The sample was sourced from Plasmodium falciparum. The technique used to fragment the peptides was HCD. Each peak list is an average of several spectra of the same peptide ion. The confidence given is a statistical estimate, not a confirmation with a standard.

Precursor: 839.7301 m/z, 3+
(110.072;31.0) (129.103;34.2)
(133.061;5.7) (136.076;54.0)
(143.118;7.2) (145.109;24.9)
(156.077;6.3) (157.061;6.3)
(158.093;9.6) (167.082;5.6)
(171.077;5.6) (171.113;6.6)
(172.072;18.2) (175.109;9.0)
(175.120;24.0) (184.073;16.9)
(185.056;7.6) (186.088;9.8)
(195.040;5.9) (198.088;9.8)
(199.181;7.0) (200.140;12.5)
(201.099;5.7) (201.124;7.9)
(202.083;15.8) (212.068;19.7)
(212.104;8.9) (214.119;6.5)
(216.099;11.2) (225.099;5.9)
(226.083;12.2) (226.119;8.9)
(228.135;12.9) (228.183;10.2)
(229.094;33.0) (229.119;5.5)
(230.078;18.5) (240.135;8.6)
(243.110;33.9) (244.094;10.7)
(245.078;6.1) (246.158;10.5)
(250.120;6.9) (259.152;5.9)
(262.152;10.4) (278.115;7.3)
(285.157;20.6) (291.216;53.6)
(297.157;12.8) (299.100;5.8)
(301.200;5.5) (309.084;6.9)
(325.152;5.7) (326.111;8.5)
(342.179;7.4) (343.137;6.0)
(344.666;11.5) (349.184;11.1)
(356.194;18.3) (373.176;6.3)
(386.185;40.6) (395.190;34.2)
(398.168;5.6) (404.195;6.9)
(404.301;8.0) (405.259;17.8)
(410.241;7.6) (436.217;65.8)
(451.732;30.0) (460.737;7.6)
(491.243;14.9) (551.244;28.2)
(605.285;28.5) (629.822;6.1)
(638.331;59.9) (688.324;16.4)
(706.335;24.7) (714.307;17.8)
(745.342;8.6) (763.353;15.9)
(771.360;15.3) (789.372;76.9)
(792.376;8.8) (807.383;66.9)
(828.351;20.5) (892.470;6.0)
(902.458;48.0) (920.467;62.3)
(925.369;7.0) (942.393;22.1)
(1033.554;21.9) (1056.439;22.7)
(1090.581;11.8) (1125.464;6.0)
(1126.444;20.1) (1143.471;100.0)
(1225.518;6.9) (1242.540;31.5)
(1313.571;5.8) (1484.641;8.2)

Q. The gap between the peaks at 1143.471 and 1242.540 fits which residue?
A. The gap comes to 99.069. The residue that fits is valine (V), residue mass 99.068.

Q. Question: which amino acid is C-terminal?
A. That is arginine (R).

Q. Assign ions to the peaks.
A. 175.120 [y1], 262.152 [y2], 349.184 [y3], 436.217 [y4], 551.244 [y5], 714.307 [y6], 828.351 [y7], 942.393 [y8], 1056.439 [y9], 1143.471 [y10], 1242.540 [y11], 1313.571 [y12], 1484.641 [y14], 246.158 [b1], 491.243 [b3], 605.285 [b4], 706.335 [b5], 807.383 [b6], 920.467 [b7], 1033.554 [b8], 1090.581 [b9], 158.093 [y1-NH3], 925.369 [y8-NH3], 1125.464 [y10-H2O], 1126.444 [y10-NH3], 1225.518 [y11-NH3], 688.324 [b5-H2O], 789.372 [b6-H2O], 902.458 [b7-H2O], 892.470 [a7], 143.118 [int(IG-CO)], 171.113 [int(IG)], 172.072 [int(GN)], 184.073 [int(SN-H2O)], 186.088 [int(NA)], 198.088 [int(NT-H2O)], 201.099 [int(NN-CO)], 202.083 [int(SN)], 216.099 [int(NT)], 229.094 [int(NN)], 243.110 [int(GNA)], 250.120 [int(NY-CO)], 278.115 [int(NY)], 285.157 [int(IGN)], 342.179 [int(GNAV)], 343.137 [int(NNN)], 356.194 [int(IGNA)], 136.076 [imm. Y], 145.109 [tag ion]

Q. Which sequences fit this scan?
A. {"(itraq4)-TMNNTTIIGNAVSNNNYDSSSR": 0.99}

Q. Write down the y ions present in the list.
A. y1, y2, y3, y4, y5, y6, y7, y8, y9, y10, y11, y12 and y14.

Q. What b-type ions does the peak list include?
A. b1, b3, b4, b5, b6, b7, b8 and b9.